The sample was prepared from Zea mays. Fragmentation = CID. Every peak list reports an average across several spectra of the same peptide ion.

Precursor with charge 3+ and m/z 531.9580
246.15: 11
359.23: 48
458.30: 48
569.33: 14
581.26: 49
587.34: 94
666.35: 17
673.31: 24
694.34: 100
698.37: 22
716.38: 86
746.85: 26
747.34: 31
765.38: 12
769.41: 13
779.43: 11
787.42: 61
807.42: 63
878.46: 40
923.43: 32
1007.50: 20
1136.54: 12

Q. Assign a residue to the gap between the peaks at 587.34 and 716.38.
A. The gap equals 129.04 and corresponds to glutamate (E), which has a residue mass of 129.04.

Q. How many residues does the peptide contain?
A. A total of 14 residues.

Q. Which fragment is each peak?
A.
y2: 246.15
y3: 359.23
y4: 458.30
y5: 587.34
y6: 716.38
y7: 787.42
b5: 581.26
b6: 694.34
b7: 807.42
b8: 878.46
b9: 1007.50
b10: 1136.54
y5-H2O: 569.33
y6-H2O: 698.37
y7-H2O: 769.41
a6: 666.35
a7: 779.43

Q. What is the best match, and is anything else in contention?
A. SQLHDLLAEEVLAR 0.99

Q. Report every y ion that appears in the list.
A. y2, y3, y4, y5, y6 and y7.

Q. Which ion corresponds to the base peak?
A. The ion b6 accounts for m/z 694.34: the first 6 residues (SQLHDL), charge 1+.

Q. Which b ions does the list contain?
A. b5, b6, b7, b8, b9 and b10.

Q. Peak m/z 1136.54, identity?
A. The signal at m/z 1136.54 is annotated b10: the first 10 residues (SQLHDLLAEE), charge 1+.